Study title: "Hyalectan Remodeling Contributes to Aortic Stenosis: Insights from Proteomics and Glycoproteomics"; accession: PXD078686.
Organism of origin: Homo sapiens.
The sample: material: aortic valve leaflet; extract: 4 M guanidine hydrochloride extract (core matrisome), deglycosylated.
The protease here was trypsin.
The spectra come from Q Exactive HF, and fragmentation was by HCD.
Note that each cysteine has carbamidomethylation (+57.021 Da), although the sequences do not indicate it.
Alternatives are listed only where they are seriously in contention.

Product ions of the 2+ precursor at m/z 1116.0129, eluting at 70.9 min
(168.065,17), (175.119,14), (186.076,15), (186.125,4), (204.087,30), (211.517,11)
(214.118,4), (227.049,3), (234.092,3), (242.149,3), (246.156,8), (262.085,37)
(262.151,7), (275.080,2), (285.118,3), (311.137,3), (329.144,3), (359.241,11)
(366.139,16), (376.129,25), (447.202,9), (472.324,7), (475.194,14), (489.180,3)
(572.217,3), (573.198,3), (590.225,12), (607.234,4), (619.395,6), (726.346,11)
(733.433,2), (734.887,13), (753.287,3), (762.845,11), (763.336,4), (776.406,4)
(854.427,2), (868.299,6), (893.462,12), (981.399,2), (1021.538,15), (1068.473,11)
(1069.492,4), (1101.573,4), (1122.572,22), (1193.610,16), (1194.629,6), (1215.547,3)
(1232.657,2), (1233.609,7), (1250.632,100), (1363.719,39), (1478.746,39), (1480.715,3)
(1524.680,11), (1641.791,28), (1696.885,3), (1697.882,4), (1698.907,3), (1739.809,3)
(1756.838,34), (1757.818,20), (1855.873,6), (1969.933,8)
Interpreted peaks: [(175.12, "y1"), (246.16, "y2"), (359.24, "y3"), (472.32, "y4"), (619.40, "y5"), (733.43, "y6"), (893.46, "y7"), (1021.54, "y8"), (1122.57, "y9"), (1193.61, "y10"), (1250.63, "y11"), (1363.72, "y12"), (1478.75, "y13"), (1641.79, "y14"), (1756.84, "y15"), (1855.87, "y16"), (1969.93, "y17"), (262.09, "b2"), (376.13, "b3"), (475.19, "b4"), (590.23, "b5"), (753.29, "b6"), (981.40, "b8"), (1233.61, "y11-NH3"), (1739.81, "y15-NH3"), (572.22, "b5-H2O"), (573.20, "b5-NH3"), (234.09, "a2"), (447.20, "a4"), (186.13, "int(NV-CO)"), (214.12, "int(NV)"), (242.15, "int(IGA)"), (275.08, "int(CN)"), (329.14, "int(NVD)")]
Putative peptide: TCNVDYDIGATQCNFILAR
Confidence: firm
Other contenders: none
Error: -1.5 ppm; Intensity explained: 68%; Protein match: Adipocyte enhancer-binding protein 1 (AEBP1, Q8IUX7); Precursor neutral mass: 2230.011 Da; Residues the ladder does not order: T1-C2